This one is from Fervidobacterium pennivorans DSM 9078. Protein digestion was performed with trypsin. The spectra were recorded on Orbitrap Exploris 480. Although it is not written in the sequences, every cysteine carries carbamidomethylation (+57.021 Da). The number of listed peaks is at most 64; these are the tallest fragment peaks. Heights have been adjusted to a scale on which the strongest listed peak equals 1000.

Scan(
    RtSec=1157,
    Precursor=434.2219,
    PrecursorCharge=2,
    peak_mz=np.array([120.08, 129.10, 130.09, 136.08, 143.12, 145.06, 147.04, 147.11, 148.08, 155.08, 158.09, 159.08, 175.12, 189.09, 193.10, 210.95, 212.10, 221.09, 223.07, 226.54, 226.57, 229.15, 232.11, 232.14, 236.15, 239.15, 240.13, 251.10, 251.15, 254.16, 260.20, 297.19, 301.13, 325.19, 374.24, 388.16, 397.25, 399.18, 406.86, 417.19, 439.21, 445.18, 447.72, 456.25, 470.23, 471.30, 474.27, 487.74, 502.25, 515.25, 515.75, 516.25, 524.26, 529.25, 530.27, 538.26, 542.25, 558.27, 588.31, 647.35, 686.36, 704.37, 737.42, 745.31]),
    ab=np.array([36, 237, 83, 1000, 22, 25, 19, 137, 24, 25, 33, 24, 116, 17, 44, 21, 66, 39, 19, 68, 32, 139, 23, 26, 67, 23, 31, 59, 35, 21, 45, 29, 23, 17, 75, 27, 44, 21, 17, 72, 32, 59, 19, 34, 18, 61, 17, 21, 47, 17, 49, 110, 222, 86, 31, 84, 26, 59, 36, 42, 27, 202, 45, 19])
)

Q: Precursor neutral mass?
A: M = (m/z − 1.00728) × 2 = 866.429 Da.

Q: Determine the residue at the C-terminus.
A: K, that is, lysine.

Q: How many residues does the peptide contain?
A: Residue count: 7.

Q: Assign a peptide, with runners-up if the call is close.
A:
* YGSYHLK [0.98]

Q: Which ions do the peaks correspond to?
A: 147.11 = y1+, 260.20 = y2+, 397.25 = y3+, 647.35 = y5+, 704.37 = y6+, 221.09 = b2+, 129.10 = y1-H2O+, 130.09 = y1-NH3+, 686.36 = y6-H2O+, 193.10 = a2+, 388.16 = int. SYH, 445.18 = int. GSYH, 136.08 = Y immonium

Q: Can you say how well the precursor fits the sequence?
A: The deviation from the calculated m/z of 434.2216 is +0.7 ppm.